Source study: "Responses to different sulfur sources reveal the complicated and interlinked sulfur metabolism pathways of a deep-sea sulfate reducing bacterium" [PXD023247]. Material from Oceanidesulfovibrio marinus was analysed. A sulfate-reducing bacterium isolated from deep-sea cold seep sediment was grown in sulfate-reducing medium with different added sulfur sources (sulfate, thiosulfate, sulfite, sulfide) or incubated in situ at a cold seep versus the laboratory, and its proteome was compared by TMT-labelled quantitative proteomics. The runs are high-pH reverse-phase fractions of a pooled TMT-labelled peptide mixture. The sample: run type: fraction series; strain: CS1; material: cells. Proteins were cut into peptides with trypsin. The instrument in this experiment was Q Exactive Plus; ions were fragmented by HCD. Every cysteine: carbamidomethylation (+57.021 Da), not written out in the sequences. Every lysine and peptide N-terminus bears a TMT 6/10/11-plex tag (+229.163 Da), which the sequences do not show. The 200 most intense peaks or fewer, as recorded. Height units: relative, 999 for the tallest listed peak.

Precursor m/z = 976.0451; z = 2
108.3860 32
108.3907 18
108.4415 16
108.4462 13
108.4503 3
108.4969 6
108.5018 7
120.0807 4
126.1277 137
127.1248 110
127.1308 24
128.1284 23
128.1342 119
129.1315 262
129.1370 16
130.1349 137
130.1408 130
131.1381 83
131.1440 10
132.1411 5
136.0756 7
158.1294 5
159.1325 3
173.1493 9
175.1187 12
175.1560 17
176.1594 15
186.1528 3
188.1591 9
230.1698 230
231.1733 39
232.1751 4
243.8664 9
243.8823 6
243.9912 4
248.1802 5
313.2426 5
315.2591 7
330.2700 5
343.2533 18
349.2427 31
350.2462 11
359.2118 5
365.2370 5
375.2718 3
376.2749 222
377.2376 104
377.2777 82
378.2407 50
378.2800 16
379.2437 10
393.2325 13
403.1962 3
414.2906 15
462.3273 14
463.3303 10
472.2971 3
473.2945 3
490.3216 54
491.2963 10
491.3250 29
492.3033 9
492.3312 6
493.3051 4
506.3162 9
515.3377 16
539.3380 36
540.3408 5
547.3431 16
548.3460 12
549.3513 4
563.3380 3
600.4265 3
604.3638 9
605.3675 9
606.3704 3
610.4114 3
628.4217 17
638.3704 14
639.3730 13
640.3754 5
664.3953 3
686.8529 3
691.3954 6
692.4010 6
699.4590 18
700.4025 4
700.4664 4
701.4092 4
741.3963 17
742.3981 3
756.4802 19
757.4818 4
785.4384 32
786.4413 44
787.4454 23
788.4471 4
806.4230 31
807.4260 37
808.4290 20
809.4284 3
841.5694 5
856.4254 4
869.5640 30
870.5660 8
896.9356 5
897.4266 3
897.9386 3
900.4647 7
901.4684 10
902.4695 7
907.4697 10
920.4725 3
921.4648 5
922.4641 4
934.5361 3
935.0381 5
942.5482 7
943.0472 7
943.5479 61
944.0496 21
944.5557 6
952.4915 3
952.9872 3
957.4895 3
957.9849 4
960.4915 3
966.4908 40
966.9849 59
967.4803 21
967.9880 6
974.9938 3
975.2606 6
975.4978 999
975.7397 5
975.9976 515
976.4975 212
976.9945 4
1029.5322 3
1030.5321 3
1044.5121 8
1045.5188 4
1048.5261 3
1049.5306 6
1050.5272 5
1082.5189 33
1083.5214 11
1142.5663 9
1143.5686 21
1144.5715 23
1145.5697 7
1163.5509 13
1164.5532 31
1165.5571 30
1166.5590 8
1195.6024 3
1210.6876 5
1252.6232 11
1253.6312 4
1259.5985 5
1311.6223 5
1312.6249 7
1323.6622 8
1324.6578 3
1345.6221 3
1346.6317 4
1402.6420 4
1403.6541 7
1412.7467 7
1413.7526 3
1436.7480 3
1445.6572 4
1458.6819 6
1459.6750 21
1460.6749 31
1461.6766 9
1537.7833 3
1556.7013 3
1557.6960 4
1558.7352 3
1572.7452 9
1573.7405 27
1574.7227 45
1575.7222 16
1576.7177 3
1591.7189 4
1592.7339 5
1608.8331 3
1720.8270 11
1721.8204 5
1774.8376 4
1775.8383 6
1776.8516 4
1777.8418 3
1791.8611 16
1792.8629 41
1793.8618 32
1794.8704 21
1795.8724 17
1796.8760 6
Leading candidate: LATLAGLPEDSDYK, secure
Calculated mass: 1950.0716 Da; Mass error: +2.1 ppm; Bond coverage: 11 of 13; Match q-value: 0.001; Termini: one end was not made by the enzyme; Residues whose order the peaks leave open: P8-E9, S11-D12
Peak assignments: 376.2749 y1; 539.3380 y2; 741.3963 y4; 856.4254 y5; 1082.5189 y7; 1195.6024 y8; 1252.6232 y9; 1323.6622 y10; 1436.7480 y11; 1537.7833 y12; 1608.8331 y13; 343.2533 b1; 414.2906 b2; 515.3377 b3; 628.4217 b4; 699.4590 b5; 756.4802 b6; 869.5640 b7; 1210.6876 b10; 1412.7467 b12; 610.4114 b4-H2O; 315.2591 a1; 600.4265 a4; 841.5694 a7; 136.0756 imm(Y); 230.1698 whole tag; 126.1277 reporter ion; 127.1248 reporter ion; 127.1308 reporter ion; 128.1284 reporter ion; 128.1342 reporter ion; 129.1315 reporter ion; 129.1370 reporter ion; 130.1349 reporter ion; 130.1408 reporter ion; 131.1381 reporter ion; 131.1440 reporter ion; 132.1411 reporter ion iso1; 231.1733 whole tag iso1; 232.1751 whole tag iso2; 377.2777 y1 iso1; 378.2800 y1 iso2; 540.3408 y2 iso1; 700.4664 b5 iso1; 742.3981 y4 iso1; 757.4818 b6 iso1; 870.5660 b7 iso1; 1083.5214 y7 iso1; 1253.6312 y9 iso1; 1324.6578 y10 iso1; 1413.7526 b12 iso1